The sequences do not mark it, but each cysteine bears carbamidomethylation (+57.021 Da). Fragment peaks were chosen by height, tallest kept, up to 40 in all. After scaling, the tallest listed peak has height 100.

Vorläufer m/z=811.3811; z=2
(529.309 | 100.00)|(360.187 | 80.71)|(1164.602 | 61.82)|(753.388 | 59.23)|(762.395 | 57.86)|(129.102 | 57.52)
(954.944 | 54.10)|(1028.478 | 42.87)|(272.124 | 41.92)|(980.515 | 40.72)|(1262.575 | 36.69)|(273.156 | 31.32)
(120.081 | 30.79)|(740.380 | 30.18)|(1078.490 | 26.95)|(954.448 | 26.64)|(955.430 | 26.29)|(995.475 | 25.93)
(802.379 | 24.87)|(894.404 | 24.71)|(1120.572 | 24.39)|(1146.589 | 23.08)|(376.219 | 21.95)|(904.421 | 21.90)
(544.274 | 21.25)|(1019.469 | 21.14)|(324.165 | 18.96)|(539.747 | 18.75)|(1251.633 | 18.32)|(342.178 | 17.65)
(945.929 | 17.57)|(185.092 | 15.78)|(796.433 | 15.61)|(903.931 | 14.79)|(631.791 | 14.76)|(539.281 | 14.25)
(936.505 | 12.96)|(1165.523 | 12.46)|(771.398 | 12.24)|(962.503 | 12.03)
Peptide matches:
1. SGKSPSPSPTS[+79.9663]PGSLR	85%
2. none of these	15%
Mods: phosphorylation on S11
Formula: C64H109N20O27P
Monoisotopic mass: 1620.7509 Da
Mass error: -2.0 ppm
Matched intensity: 56%
Backbone bonds with an ion: 6 of 15
Assignments:
| m/z | ion |
|---|---|
| 529.309 | y5 |
| 894.404 | y8 |
| 1078.490 | y10 |
| 539.747 | y10++ |
| 1165.523 | y11 |
| 1262.575 | y12 |
| 631.791 | y12++ |
| 273.156 | b3 |
| 360.187 | b4 |
| 544.274 | b6 |
| 796.433 | y8-H3PO4 |
| 980.515 | y10-H3PO4 |
| 1164.602 | y12-H3PO4 |
| 1251.633 | y13-H3PO4 |
| 342.178 | b4-H2O |
| 995.475 | b11-H3PO4 |
| 762.395 | precursor-H3PO4++ |
| 802.379 | precursor-H2O++ |
| 185.092 | internal SP |
| 272.124 | internal SPS |

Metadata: Organism: Homo sapiens. The peptides come from proteins digested with trypsin. Measured on Q Exactive Plus (HCD).